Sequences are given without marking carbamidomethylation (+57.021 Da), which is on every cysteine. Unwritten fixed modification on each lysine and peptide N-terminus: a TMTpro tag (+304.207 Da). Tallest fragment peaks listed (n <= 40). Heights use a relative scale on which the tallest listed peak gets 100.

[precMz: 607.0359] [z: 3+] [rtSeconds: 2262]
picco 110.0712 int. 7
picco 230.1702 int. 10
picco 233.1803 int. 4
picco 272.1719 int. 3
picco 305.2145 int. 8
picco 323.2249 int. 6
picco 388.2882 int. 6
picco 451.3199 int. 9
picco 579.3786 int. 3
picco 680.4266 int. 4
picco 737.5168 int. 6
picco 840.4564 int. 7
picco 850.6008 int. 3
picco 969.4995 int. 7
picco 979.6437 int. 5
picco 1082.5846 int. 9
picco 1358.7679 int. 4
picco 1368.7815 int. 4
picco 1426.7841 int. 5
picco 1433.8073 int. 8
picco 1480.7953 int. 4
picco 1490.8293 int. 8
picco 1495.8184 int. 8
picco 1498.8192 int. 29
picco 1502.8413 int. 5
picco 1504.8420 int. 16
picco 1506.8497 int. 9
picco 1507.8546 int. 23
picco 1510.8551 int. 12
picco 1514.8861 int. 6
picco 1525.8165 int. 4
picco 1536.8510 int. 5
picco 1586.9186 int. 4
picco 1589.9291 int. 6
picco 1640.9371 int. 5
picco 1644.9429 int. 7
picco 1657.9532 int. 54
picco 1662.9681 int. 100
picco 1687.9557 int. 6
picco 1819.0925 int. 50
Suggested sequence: KIECTQK
Confidence: 0.90
Intensity explained: 24%
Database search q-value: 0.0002
Protein: Semaphorin 4C (Sema4c, A0A096MJS2)
Species: Rattus norvegicus
Neutral mass: 1818.086 Da
Residues whose order the peaks leave open: none
Peak annotations:
tag ion	305.2145
y(1)+	451.3199
y(2)+	579.3786
y(3)+	680.4266
b(1)+	737.5168
y(4)+	840.4564
b(2)+	850.6008
y(5)+	969.4995
b(3)+	979.6437
y(6)+	1082.5846
b(6)+	1368.7815
precursor+	1819.0925

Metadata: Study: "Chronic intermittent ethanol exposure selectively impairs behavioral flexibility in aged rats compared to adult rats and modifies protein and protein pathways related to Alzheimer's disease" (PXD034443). Organism(s): Rattus norvegicus. Peptides were generated by digestion with trypsin. These spectra were measured on Q Exactive HF.